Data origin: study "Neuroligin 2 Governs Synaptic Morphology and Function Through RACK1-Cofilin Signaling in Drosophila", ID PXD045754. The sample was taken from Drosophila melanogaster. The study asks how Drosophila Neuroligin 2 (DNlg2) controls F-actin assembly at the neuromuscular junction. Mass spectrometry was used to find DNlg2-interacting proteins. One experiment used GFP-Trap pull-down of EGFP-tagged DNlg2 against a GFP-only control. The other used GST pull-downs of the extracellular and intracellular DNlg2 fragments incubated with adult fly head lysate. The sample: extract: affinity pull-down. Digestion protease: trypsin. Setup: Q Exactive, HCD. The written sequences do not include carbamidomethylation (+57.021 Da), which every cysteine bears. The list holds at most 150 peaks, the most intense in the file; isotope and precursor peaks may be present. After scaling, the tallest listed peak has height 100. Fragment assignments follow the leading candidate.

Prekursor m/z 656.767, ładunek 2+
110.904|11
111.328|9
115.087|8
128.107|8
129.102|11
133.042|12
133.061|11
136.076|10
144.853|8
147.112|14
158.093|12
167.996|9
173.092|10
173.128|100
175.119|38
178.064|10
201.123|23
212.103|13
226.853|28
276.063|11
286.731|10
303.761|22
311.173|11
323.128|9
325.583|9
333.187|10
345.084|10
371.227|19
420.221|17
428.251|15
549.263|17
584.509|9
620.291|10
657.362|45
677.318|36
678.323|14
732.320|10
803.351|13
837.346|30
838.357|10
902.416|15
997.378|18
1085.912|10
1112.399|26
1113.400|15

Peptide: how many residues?
12 amino acid residues.

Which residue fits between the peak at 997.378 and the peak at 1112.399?
The step is 115.021; aspartate (D) has residue mass 115.027 and matches it.

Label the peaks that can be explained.
m/z 173.128: a2
m/z 175.119: y1
m/z 677.318: y7
m/z 837.346: y8
m/z 1112.399: y10
m/z 201.123: b2
m/z 997.378: y9
m/z 549.263: y5
m/z 420.221: y4
m/z 1113.400: y10 iso1
m/z 678.323: y7 iso1
m/z 158.093: y1-17
m/z 133.042: imm(C(cam))
m/z 276.063: internal DC
m/z 333.187: y3
m/z 620.291: y6

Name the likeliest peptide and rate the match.
* SIDCCGAESSAR, 0.99